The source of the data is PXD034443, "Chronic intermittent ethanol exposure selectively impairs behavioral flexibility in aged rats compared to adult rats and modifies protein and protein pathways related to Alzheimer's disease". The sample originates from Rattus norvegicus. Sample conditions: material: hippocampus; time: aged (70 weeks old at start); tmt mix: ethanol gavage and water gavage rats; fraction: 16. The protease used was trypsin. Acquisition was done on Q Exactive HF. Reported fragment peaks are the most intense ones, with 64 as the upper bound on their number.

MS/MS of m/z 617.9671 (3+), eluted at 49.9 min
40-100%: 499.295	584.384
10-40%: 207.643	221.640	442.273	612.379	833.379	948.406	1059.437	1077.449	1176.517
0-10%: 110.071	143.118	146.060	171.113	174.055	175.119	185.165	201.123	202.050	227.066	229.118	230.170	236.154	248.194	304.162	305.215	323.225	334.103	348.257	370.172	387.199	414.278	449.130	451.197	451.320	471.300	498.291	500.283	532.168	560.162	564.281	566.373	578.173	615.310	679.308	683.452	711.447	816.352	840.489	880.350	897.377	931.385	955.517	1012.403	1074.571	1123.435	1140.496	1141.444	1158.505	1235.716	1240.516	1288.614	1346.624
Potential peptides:
1. [TMTpro]-HGIVEDW[Dioxidation]DLM[Oxidation]ER | probable
Modifications: a TMTpro tag on the N-terminus, dioxidation on W7 and oxidation on M10 | Theoretical neutral mass: 1850.8794 Da | Share of listed intensity explained: 86% | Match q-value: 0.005 | Measured neutral mass: 1850.879 Da | Residues the ladder does not order: none
Peak identities:
* 175.119 = y1
* 304.162 = y2
* 451.197 = y3
* 564.281 = y4
* 679.308 = y5
* 897.377 = y6
* 1012.403 = y7
* 1141.444 = y8
* 1240.516 = y9
* 442.273 = b1
* 221.640 = b1 2+
* 499.295 = b2
* 612.379 = b3
* 711.447 = b4
* 840.489 = b5
* 955.517 = b6
* 1288.614 = b8
* 387.199 = y3-CH4SO
* 500.283 = y4-CH4SO
* 615.310 = y5-CH4SO
* 833.379 = y6-CH4SO
* 880.350 = y6-NH3
* 948.406 = y7-CH4SO
* 1077.449 = y8-CH4SO
* 1123.435 = y8-H2O
* 1176.517 = y9-CH4SO
* 1346.624 = y11-CH4SO
* 414.278 = a1
* 471.300 = a2
* 584.384 = a3
* 683.452 = a4
* 143.118 = GI-CO internal
* 171.113 = GI internal
* 201.123 = VE-CO internal
* 229.118 = VE internal
* 334.103 = DW[Dioxidation] internal
* 449.130 = DW[Dioxidation]D internal
* 578.173 = EDW[Dioxidation]D internal
* 110.071 = H immonium
* 305.215 = intact tag